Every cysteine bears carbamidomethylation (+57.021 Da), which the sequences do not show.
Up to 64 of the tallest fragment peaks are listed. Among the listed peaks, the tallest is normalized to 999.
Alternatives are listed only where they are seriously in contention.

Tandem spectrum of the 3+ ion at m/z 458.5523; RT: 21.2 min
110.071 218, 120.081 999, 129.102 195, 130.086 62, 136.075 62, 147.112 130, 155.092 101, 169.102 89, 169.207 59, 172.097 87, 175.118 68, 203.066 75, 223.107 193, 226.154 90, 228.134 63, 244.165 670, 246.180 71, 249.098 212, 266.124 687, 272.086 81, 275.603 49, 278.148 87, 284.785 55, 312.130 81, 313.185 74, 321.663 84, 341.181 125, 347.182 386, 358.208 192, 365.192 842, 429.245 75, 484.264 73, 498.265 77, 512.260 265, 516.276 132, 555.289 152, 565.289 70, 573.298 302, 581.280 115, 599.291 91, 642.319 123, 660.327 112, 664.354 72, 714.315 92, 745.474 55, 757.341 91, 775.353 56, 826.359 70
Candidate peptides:
- HQVFSDSGSANPK - 0.99
Modifications: none | Monoisotopic mass: 1372.6371 Da | Mass error: -1.5 ppm | Protein match: Acrosomal protein KIAA1210 (KIAA1210, Q9ULL0) | Protein positions: 1236-1248 | Order not shown by the fragments: H1-Q2
Marked peaks:
110.071 218 = imm. H, 120.081 999 = imm. F, 129.102 195 = y1-H2O, 130.086 62 = y1-NH3, 136.075 62 = ?, 147.112 130 = y1, 155.092 101 = ?, 169.102 89 = ?, 169.207 59 = ?, 172.097 87 = ?, 175.118 68 = ?, 203.066 75 = internal SD, 223.107 193 = ?, 226.154 90 = y2-H2O, 228.134 63 = internal QV, 244.165 670 = y2, 246.180 71 = ?, 249.098 212 = b2-NH3, 266.124 687 = b2, 272.086 81 = ?, 275.603 49 = ?, 278.148 87 = y6-H2O++, 284.785 55 = ?, 312.130 81 = ?, 313.185 74 = ?, 321.663 84 = y7-H2O++, 341.181 125 = y3-NH3, 347.182 386 = b3-H2O, 358.208 192 = y3, 365.192 842 = b3, 429.245 75 = y4, 484.264 73 = a4, 498.265 77 = y5-H2O, 512.260 265 = b4, 516.276 132 = y5, 555.289 152 = y6-H2O, 565.289 70 = ?, 573.298 302 = y6, 581.280 115 = b5-H2O, 599.291 91 = b5, 642.319 123 = y7-H2O, 660.327 112 = y7, 664.354 72 = ?, 714.315 92 = b6, 745.474 55 = ?, 757.341 91 = y8-H2O, 775.353 56 = y8, 826.359 70 = ?

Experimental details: Organism of origin: Homo sapiens. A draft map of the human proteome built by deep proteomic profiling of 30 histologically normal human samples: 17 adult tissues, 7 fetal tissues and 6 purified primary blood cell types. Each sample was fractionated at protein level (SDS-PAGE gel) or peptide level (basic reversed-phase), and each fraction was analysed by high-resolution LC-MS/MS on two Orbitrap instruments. The sample: clinical group: histologically normal; time: adult; material: testis; extract: basic reversed-phase peptide fractionation; method: basic reversed-phase fractionation, LTQ Orbitrap Elite; fraction: 20. Protease used: trypsin. Precursors were fragmented using HCD.